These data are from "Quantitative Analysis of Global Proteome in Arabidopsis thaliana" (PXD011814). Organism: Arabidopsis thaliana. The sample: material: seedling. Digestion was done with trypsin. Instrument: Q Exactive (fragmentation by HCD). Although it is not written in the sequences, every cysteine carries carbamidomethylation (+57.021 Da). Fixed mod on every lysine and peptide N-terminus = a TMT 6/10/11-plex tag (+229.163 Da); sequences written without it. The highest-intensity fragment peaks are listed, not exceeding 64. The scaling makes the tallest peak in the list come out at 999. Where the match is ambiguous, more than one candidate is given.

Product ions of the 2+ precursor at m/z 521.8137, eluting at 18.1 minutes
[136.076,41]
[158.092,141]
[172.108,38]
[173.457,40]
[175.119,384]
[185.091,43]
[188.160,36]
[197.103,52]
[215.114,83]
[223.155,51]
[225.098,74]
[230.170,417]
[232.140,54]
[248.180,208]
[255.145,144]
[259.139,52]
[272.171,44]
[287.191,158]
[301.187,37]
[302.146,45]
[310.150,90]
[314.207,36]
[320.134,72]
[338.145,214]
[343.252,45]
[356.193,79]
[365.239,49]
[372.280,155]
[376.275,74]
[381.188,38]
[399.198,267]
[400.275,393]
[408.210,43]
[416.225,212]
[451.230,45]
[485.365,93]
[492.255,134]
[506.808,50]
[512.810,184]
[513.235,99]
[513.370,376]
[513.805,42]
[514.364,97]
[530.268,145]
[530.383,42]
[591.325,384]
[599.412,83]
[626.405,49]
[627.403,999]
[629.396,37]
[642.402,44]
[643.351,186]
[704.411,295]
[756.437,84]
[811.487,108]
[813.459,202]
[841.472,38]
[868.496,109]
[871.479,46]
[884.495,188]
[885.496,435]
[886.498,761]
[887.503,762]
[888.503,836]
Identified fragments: y1 +R = 175.12; y2 +G = 232.14; y4 +PS = 416.23; y5 +N = 530.27; y6 +I = 643.35; y7 +L = 756.44; b1 +G = 287.19; b2 +L = 400.28; b4 +IN = 627.40; b6 +PS = 811.49; y1-NH3 = 158.09; y2-NH3 = 215.11; y3-NH3 = 302.15; y4-NH3 = 399.20; a2 = 372.28; a3 = 485.37; a4 = 599.41; prec-H2O²⁺ = 512.81; intact tag = 230.17
Best candidate: GLINPSGR (firm, 99%)
Modifications: only the fixed ones | Chemical formula: C42[13C]4H80N13[15N]O13 | Error: -0.5 ppm | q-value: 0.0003 | Protein match: Large ribosomal subunit protein uL15c (RPL15, P25873) | Taxon: Arabidopsis thaliana | Neutral mass: 1041.613 Da